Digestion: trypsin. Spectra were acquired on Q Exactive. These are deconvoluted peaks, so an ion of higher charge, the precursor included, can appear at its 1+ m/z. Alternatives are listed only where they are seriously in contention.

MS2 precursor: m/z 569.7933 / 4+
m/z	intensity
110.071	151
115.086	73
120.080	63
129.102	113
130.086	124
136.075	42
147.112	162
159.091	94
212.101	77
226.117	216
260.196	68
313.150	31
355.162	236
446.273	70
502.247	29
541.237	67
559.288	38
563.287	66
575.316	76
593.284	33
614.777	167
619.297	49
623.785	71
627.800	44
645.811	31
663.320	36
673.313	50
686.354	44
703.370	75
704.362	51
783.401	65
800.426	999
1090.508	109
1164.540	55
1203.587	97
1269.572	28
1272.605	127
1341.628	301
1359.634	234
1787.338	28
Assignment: IPNTHLVM(+15.99)HGSSSVPQEWLK
Assignment confidence: 90%
Other possibilities: -
Mods: oxidation on M8
Error: +0.9 ppm
Explained intensity: 73%
Cleavages seen: 9 of 19
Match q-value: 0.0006
Precursor neutral mass: 2275.144 Da
Stretches of unproven order: I1-H5, L6-S11, S13-V14
Fragment annotation: 110.071 imm(H); 129.102 y1-H2O+; 130.086 y1-NH3+; 147.112 y1+; 159.091 imm(W); 212.101 int(PN); 226.117 int(PQ); 260.196 y2+; 313.150 int(PNT); 355.162 int(PQE); 446.273 y3+; 541.237 int(PQEW); 563.287 b5+; 575.316 y4+; 593.284 b11-H2O++; 645.811 b12++; 686.354 y5-NH3+; 703.370 y5+; 783.401 y6-NH3+; 800.426 y6+; 1203.587 b11+; 1272.605 b12-H2O+; 1359.634 b13-H2O+